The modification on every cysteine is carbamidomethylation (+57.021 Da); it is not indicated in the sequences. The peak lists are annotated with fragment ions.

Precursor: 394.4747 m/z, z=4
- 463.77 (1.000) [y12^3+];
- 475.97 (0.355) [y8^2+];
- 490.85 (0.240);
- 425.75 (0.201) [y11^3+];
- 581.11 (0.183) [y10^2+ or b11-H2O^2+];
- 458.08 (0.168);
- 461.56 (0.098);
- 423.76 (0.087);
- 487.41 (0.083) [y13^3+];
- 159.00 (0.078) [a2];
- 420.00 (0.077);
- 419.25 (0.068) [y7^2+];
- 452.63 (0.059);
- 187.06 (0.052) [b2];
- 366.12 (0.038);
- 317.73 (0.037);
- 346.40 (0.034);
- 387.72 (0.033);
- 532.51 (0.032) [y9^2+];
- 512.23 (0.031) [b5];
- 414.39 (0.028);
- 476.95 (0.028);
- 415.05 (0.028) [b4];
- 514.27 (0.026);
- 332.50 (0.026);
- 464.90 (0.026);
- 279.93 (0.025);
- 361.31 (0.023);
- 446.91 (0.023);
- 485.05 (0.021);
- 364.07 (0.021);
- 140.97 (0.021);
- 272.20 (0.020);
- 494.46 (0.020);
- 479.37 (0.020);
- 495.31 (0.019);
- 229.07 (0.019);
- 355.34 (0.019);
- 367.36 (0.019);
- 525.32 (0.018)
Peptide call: DANNPLLGKVRQLH
How sure: 0.99
Mods: none
Taxon: Schizosaccharomyces pombe

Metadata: Biological source: Schizosaccharomyces pombe OY26. The sample: strain: oy26; material: whole cell lysate; extract: in-gel digest with AspN. The proteins underwent Asp-N digestion. Acquisition details: instrument LTQ Orbitrap Elite, fragmentation CID. MS2 resolution: low (0.5 m/z tolerance).